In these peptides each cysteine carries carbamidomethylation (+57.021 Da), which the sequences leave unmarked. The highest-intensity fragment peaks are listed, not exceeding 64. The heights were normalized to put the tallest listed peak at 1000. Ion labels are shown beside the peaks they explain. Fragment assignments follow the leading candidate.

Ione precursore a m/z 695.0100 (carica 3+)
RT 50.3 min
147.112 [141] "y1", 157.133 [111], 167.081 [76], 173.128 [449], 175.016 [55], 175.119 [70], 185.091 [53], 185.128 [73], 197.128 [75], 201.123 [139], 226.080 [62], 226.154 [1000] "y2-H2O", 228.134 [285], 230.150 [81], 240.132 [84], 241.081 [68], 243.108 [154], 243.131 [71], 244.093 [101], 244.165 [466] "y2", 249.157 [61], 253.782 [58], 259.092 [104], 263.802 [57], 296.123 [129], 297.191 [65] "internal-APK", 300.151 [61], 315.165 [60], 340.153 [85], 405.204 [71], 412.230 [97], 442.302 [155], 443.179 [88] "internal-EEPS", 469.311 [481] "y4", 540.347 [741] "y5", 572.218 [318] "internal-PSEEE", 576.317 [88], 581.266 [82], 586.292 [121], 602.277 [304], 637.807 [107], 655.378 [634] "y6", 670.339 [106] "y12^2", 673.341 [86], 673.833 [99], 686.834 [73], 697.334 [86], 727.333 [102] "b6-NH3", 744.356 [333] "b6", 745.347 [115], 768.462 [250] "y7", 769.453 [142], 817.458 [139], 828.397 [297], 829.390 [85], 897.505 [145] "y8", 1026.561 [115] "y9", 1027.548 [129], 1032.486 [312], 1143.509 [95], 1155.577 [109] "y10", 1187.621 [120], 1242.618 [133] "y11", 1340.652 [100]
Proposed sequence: (+43.01)-VTKNEEPSEEEIDAPKPK
Confidence: high
Modifications: carbamylation on the N-terminus | Theoretical neutral mass: 2082.0117 Da | Mass error: -1.7 ppm | Matched intensity: 49% | Bond coverage: 11 of 17 | Protein match: Nucleolar RNA helicase 2 (DDX21, Q9NR30) | Location: 114-131 | Measured neutral mass: 2082.008 Da | Residues the ladder does not order: V1-E6, P15-K16

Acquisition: Origin (species): Homo sapiens. Sample conditions: material: cultured cells; fraction: HILIC fraction 13. The digesting enzyme was trypsin. Note that fragmentation was by HCD.